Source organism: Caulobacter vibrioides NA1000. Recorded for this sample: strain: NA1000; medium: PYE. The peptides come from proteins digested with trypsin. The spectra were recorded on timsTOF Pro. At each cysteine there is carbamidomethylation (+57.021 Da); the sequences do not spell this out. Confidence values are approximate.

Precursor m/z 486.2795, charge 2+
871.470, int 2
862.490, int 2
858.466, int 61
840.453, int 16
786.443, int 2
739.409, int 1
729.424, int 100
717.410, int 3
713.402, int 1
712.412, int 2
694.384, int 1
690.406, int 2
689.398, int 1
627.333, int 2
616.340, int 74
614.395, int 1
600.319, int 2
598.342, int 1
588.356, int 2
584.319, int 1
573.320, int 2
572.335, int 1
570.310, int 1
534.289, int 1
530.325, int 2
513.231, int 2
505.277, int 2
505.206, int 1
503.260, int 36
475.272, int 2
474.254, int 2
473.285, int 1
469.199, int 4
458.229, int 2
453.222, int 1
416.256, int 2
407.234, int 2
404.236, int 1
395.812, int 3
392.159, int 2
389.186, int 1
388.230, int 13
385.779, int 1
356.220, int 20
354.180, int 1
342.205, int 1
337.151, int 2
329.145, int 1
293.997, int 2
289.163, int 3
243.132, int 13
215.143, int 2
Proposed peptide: IELLDVNR (near certain, 99%)
Theoretical neutral mass: 970.5447 Da | Explained intensity: 84% | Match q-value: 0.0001
Fragment matches: y2 = 289.163 | y3 = 388.230 | y4 = 503.260 | y5 = 616.340 | y6 = 729.424 | y7 = 858.466 | b2 = 243.132 | b3 = 356.220 | b5 = 584.319 | y5-H2O = 598.342 | y6-NH3 = 712.412 | y7-H2O = 840.453 | int(DVN) = 329.145